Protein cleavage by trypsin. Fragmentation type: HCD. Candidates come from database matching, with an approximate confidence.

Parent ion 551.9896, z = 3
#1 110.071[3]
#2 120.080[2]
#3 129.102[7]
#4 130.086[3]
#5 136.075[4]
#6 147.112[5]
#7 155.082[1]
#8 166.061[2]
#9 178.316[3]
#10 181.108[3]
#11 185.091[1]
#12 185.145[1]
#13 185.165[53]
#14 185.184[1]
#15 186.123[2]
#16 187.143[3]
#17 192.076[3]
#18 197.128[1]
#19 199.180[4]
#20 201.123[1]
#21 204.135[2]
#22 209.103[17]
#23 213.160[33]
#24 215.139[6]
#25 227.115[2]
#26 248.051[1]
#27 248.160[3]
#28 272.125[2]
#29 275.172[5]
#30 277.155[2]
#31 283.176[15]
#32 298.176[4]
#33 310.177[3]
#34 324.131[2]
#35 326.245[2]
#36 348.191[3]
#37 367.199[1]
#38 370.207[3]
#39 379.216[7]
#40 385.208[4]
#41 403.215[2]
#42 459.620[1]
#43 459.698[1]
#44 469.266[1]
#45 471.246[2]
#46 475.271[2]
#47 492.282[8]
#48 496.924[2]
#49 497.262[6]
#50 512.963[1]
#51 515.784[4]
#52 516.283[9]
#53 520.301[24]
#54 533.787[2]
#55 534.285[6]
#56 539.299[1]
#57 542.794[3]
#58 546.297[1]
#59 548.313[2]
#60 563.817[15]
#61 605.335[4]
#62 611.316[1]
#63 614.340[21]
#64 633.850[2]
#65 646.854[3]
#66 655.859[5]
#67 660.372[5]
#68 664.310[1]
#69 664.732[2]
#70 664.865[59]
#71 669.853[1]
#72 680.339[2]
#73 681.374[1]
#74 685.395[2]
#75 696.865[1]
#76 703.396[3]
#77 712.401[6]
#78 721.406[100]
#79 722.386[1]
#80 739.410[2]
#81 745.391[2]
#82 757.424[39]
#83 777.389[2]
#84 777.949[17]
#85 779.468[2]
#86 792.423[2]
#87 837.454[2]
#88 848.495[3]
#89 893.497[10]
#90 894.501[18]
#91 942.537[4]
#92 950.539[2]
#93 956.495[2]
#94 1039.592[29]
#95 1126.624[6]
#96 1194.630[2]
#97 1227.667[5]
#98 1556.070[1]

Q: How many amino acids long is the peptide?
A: Residue count: 16.

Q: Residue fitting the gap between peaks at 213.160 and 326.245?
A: The observed gap, 113.085, agrees with the residue mass of leucine or isoleucine (L/I), 113.084.

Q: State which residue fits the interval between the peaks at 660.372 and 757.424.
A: Taking the difference yields 97.052, in agreement with proline (P), residue mass 97.053.

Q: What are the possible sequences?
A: VLITTSPGKPPAPFTK
Confidence: confident, 99%
Runners-up: -

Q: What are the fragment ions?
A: 120.080 is imm(F), 129.102 is y1-H2O, 130.086 is y1-NH3, 147.112 is y1, 155.082 is int PG, 185.091 is int SP, 185.165 is a2, 186.123 is int GK, 187.143 is int IT-CO, 197.128 is int IT-H2O, 213.160 is b2, 215.139 is int IT, 248.160 is y2, 283.176 is int PGK, 326.245 is b3, 370.207 is y7-H2O²⁺, 379.216 is y7²⁺, 492.282 is y4, 520.301 is y10²⁺, 546.297 is y5-NH3, 563.817 is y11²⁺, 605.335 is y12-H2O²⁺, 611.316 is int PPAPFT, 614.340 is y12²⁺, 655.859 is y13-H2O²⁺, 660.372 is y6, 664.865 is y13²⁺, 712.401 is y14-H2O²⁺, 721.406 is y14²⁺, 739.410 is y7-H2O, 757.424 is y7, 777.949 is y15²⁺, 942.537 is y9, 1039.592 is y10, 1126.624 is y11, 1227.667 is y12

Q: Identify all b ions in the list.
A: b2 and b3.

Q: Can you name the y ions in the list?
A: y1, y2, y4, y6, y7, y9, y10, y11, y12, y13, y14 and y15.